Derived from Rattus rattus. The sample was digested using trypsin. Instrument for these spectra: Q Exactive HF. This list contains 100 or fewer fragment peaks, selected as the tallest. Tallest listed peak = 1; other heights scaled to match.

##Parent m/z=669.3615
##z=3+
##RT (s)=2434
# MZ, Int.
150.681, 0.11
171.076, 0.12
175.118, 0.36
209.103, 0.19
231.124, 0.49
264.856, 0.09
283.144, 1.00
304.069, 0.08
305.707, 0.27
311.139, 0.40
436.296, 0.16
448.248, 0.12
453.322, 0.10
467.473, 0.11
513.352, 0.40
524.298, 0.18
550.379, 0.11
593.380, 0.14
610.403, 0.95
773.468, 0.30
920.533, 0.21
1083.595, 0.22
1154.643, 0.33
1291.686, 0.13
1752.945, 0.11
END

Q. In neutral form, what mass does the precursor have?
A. Neutral mass: 2005.063 Da; formula: (m/z − 1.00728) × 3.

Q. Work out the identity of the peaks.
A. 175.118 is y1 | 513.352 is y4 | 610.403 is y5 | 305.707 is y5 2+ | 773.468 is y6 | 920.533 is y7 | 1083.595 is y8 | 1154.643 is y9 | 1291.686 is y10 | 311.139 is b2 | 593.380 is y5-NH3 | 283.144 is a2 | 209.103 is internal HA

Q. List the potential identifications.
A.
  YFLYKHAYFYPPLKR	confident

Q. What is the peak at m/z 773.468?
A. The ion y6 gives the peak at m/z 773.468; it corresponds to the last 6 residues (YPPLKR), charge 1+.

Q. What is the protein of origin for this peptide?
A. Integrin-binding sialoprotein (Ibsp, A6K5S7, Rattus norvegicus), residues 72 to 86.

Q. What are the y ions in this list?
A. y1, y4, y5, y6, y7, y8, y9 and y10.

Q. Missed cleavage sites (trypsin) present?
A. The enzyme failed to cut after K5 and K14, giving a count of 2.